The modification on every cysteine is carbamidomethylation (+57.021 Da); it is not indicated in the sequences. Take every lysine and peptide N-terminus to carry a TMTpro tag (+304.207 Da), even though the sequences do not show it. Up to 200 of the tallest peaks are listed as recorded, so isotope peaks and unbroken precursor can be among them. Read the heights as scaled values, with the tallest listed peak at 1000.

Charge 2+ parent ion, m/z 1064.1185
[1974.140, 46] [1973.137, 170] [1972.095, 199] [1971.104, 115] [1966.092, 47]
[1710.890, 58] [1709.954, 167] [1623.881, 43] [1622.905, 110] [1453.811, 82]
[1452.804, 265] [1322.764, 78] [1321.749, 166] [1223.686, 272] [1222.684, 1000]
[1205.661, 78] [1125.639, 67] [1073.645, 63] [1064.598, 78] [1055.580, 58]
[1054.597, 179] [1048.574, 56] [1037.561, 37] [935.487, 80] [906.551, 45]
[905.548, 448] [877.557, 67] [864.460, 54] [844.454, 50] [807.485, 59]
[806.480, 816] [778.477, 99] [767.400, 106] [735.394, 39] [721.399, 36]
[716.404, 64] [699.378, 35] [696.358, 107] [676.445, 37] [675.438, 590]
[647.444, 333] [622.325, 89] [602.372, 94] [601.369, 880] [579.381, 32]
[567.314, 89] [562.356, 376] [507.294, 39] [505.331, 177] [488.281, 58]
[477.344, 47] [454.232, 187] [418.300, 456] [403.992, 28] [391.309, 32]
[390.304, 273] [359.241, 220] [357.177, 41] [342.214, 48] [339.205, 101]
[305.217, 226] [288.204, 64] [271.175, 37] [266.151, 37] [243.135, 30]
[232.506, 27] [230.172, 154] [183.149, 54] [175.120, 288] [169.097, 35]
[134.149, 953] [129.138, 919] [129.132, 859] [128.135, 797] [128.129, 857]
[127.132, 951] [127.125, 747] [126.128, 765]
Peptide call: LSGIMVPAPIQDLEALR
Estimated probability: 0.99
Modified residues: only the fixed ones
Monoisotopic mass: 2126.2094 Da
Explained intensity: 91%
Backbone bonds with an ion: 15 of 16
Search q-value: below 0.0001
Species: Mus musculus
Precursor neutral mass: 2126.222 Da
Order not fixed by the main ion series: P9-I10
Fragment assignments: 1222.684 [y11+], 134.149 [tag reporter], 127.132 [tag reporter], 129.138 [tag reporter], 601.369 [y5+], 129.132 [tag reporter], 128.129 [tag reporter], 806.480 [b5+], 128.135 [tag reporter], 126.128 [tag reporter], 127.125 [tag reporter], 675.438 [b4+], 418.300 [b1+], 905.548 [b6+], 562.356 [b3+], 647.444 [a4+], 175.120 [y1+], 390.304 [a1+], 1223.686 [y11+ M+1], 1452.804 [y13+], 305.217 [whole tag], 359.241 [y3+], 454.232 [PIQD internal], 1054.597 [y9+], 505.331 [b2+], 1709.954 [y16+], 1321.749 [y12+], 1622.905 [y15+], 696.358 [PIQDLE internal], 339.205 [PIQ internal], 602.372 [y5+ M+1], 567.314 [PIQDL internal], 622.325 [PAPIQD internal], 1453.811 [y13+ M+1], 1205.661 [y11-NH3+], 1125.639 [y10+], 877.557 [a6+], 288.204 [y2+], 716.404 [y6+], 1073.645 [b8+], 807.485 [b5+ M+1], 488.281 [y4+], 844.454 [y7+], 342.214 [y3-NH3+], 477.344 [a2+], 906.551 [b6+ M+1], 357.177 [IQD internal], 507.294 [PAPIQ internal], 676.445 [b4+ M+1], 266.151 [PAP internal], 271.175 [y2-NH3+], 1037.561 [y9-NH3+], 169.097 [PA internal], 699.378 [y6-NH3+], 391.309 [a1+ M+1], 243.135 [LE internal]

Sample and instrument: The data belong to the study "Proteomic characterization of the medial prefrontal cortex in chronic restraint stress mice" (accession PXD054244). The sample is from Mus musculus. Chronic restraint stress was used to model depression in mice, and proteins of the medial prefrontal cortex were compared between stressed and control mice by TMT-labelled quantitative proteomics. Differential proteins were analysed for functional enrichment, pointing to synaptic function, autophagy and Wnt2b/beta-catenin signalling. Conditions of this sample: material: medial prefrontal cortex. enzyme=trypsin. Acquired on Orbitrap Fusion Lumos.